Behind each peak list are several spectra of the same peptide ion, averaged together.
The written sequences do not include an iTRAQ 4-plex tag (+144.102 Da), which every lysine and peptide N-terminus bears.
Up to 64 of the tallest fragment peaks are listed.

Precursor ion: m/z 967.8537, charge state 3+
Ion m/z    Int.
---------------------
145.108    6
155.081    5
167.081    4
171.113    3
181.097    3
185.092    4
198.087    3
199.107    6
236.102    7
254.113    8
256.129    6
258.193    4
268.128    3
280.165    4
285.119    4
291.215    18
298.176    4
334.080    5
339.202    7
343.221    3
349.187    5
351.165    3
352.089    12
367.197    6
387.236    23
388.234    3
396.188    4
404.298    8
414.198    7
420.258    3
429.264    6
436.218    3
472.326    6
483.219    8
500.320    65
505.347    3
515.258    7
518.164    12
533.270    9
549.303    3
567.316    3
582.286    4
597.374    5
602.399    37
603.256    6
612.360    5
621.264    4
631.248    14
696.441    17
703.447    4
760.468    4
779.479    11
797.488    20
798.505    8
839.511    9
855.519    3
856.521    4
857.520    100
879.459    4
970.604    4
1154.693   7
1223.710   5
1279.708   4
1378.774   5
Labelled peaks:
m/z 291.215: y1+ +K
m/z 404.298: y2+ +L
m/z 505.347: y3+ +T
m/z 602.399: y4+ +P
m/z 703.447: y5+ +T
m/z 760.468: y6+ +G
m/z 857.520: y7+ +P
m/z 429.264: y7++
m/z 970.604: y8+ +I
m/z 1154.693: y10+ +PS
m/z 258.193: b1+ +I
m/z 387.236: b2+ +E
m/z 500.320: b3+ +I
m/z 597.374: b4+ +P
m/z 696.441: b5+ +V
m/z 797.488: b6+ +T
m/z 343.221: y5-H2O++
m/z 839.511: y7-H2O+
m/z 420.258: y7-H2O++
m/z 1223.710: y11-H3PO4+
m/z 612.360: y11-H3PO4++
m/z 779.479: b6-H2O+
m/z 1279.708: b11-H2O+
m/z 1378.774: b12-H2O+
m/z 472.326: a3+
m/z 155.081: internal PG
m/z 167.081: internal PS-H2O
m/z 171.113: internal TP-CO
m/z 181.097: internal TP-H2O
m/z 185.092: internal PS
m/z 199.107: internal TP
m/z 256.129: internal PGT
m/z 280.165: internal PVT-H2O
m/z 298.176: internal PVT
m/z 334.080: internal PSS[Phospho]-H2O
m/z 352.089: internal PSS[Phospho]
m/z 414.198: internal PTSQ
m/z 567.316: internal PGTPTL
m/z 145.108: whole tag
m/z 388.234: b2+ isotope
m/z 798.505: b6+ isotope
Top hit: IEIPVTPTSQSVPSS[Phospho]PSIPGTPTLK (80%); alternatively IEIPVTPTS[Phospho]QSVPSSPSIPGTPTLK (5%); alternatively IEIPVTPTSQS[Phospho]VPSSPSIPGTPTLK (5%)
Too few site-determining ions to place the modification firmly.

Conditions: The sample was taken from Mus musculus. Which fragmentation method? HCD.